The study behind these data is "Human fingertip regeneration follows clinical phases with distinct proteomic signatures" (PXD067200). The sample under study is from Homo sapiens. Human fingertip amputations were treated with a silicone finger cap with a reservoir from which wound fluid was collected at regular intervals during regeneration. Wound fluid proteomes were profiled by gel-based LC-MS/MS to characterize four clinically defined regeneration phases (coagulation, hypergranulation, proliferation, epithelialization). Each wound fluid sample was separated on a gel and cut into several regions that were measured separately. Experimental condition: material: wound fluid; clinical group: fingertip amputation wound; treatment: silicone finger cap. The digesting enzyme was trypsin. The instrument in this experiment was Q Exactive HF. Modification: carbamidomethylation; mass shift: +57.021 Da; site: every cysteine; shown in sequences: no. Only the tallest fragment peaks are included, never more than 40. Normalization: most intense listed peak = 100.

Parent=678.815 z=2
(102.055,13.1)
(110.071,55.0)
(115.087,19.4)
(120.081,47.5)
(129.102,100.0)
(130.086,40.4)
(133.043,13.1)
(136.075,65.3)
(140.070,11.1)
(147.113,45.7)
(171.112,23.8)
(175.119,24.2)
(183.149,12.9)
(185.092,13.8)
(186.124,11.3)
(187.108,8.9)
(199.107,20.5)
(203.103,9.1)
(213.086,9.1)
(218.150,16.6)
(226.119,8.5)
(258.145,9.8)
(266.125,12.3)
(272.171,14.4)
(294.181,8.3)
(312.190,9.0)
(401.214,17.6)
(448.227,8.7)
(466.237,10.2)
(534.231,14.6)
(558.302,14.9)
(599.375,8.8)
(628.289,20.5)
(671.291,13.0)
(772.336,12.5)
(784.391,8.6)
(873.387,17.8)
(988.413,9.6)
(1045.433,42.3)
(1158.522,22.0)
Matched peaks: none made
Peptide candidates: no confident match
Observed mass: 1355.615 Da